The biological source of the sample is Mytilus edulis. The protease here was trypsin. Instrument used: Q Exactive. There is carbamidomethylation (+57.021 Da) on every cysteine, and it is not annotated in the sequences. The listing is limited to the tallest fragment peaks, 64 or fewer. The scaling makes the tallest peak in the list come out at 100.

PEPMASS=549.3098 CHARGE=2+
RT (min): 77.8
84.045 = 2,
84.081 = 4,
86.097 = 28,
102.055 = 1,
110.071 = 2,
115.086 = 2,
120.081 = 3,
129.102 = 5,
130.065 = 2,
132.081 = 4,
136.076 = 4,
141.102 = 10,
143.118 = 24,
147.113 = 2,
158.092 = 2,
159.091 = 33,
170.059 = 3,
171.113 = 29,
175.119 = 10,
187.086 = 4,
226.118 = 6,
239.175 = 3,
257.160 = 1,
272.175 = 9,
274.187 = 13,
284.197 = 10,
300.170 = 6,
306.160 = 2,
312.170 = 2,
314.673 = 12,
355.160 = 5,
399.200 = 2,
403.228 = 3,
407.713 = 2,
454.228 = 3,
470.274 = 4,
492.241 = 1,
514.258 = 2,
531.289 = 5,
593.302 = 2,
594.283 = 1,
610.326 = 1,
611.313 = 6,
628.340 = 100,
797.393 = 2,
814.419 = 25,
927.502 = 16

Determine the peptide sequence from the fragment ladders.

The precursor m/z of 549.3098 at charge 2+ translates to a neutral mass of 1096.605 Da.

y ladder (C-terminus first), start = water + proton (19.018):
y1 175.119: +156.101 = R
y2 274.187: +99.068 = V
y3 403.228: +129.041 = E
y4 531.289: +128.061 = Q
y5 628.340: +97.051 = P
y6 814.419: +186.079 = W
y7 927.502: +113.083 = L/I
Spacing between the final y ion and MH+: 170.11 = a gap (could be A + V, or G + L/I, in either order)

Reading the b ions from the N-terminus, with a proton (1.007) as the start:
b2 171.113: +170.106 = a gap (could be A + V, or G + L/I, in either order)
b3 284.197: +113.084 = L/I
b4 470.274: +186.077 = W

Partial sequence: <gap 170.106>LWPQEVR. Any L could be I.

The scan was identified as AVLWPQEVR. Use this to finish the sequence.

170.106: AV, 170.106 by calculation
The whole peptide comes to 1096.603 Da, against 1096.605 measured.

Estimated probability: 0.99
Ion assignments: 175.119 (y1 +R); 274.187 (y2 +V); 403.228 (y3 +E); 531.289 (y4 +Q); 628.340 (y5 +P); 314.673 (y5 2+); 814.419 (y6 +W); 407.713 (y6 2+); 927.502 (y7 +L); 171.113 (b2 +AV); 284.197 (b3 +L); 470.274 (b4 +W); 158.092 (y1-NH3); 257.160 (y2-NH3); 514.258 (y4-NH3); 610.326 (y5-H2O); 611.313 (y5-NH3); 306.160 (y5-NH3 2+); 797.393 (y6-NH3); 399.200 (y6-NH3 2+); 143.118 (a2); 226.118 (internal PQ); 272.175 (internal LW-CO); 300.170 (internal LW); 355.160 (internal PQE); 454.228 (internal PQEV); 84.045 (imm(E-H2O)); 86.097 (imm(L/I)); 102.055 (imm(E)); 159.091 (imm(W))